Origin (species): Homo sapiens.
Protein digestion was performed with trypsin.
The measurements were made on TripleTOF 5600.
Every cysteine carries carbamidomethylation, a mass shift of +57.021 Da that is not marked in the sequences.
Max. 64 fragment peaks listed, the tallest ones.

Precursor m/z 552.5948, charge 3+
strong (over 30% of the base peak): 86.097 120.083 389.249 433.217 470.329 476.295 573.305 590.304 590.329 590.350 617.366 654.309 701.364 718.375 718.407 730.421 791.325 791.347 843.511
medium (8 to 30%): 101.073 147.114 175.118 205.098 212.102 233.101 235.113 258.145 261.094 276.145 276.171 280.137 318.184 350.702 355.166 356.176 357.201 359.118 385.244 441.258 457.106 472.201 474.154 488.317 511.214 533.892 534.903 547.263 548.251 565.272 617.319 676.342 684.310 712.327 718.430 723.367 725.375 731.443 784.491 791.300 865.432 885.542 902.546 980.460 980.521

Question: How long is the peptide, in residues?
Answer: Residues: 14.

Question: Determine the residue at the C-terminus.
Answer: Arginine (R).

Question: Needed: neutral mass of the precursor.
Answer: 1654.763 Da, where the mass equals 3 times (m/z − 1.00728).

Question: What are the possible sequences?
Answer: FGIDDQDFQNSLTR (confident)

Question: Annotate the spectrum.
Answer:
immonium L/I	86.097
immonium F	120.083
y1	175.118
b2	205.098
y2	276.171
b3	318.184
y3	389.249
b4	433.217
y5-17	573.305
y5	590.329
y6-17	701.364
y6	718.375
b7	791.325